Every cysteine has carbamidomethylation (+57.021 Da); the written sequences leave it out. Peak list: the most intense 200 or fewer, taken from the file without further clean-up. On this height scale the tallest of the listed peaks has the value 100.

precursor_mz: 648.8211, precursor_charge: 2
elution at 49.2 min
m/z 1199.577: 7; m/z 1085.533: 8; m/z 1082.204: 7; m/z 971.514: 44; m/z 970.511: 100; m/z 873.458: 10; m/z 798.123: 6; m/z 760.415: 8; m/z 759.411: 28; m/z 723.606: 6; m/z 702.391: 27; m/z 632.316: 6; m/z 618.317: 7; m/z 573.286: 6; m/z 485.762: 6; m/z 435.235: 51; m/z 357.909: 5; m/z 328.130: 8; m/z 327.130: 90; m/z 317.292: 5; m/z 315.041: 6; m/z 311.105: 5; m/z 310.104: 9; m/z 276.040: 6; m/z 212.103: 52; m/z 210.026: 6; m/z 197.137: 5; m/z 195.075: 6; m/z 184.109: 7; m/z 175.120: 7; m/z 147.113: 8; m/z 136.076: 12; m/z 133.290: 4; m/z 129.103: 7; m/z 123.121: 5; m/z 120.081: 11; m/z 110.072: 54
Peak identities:
175.120 y1
435.235 y3
702.391 y6
759.411 y7
873.458 y8
970.511 y9
485.762 y9(2+)
1085.533 y10
1199.577 y11
212.103 b2
327.130 b3
195.075 b2-NH3
310.104 b3-NH3
184.109 a2
136.076 imm Y
328.130 b3 iso1
760.415 y7 iso1
971.514 y9 iso1
Suggested sequence: PNDPNGPGLPYR
Match confidence: almost certain
Mods: none
Formula: C57H85N17O18
Calculated mass: 1295.6258 Da
Explained intensity: 74%
Bonds covered: 8 of 11
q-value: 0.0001
Residues whose order the peaks leave open: P7-L9, P10-Y11

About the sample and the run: Sample conditions: organism: Helicobacter pylori. Proteolytic enzyme: trypsin.